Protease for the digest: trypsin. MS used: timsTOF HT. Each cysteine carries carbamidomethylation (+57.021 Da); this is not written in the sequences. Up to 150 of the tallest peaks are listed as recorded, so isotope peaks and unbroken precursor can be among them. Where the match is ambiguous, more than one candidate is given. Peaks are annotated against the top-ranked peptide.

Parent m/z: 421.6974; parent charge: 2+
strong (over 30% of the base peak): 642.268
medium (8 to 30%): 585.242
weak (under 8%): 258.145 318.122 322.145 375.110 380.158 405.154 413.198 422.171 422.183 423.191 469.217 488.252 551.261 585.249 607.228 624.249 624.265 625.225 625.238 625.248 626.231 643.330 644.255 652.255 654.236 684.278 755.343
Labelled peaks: 585.242: y_4; 642.268: y_5 +G; 755.343: y_6 +L; 258.145: b_3 +SLG; 318.122: y_2-NH3; 405.154: y_3-NH3; 624.249: y_5-H2O; 625.238: y_5-NH3
First choice: SLGYSCR
Confidence: firm
Competing matches: nothing close
Error: +5.9 ppm; Intensity explained: 78%; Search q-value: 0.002; Protein: Virion protein (A0A6M4B745); Protein positions: 129-135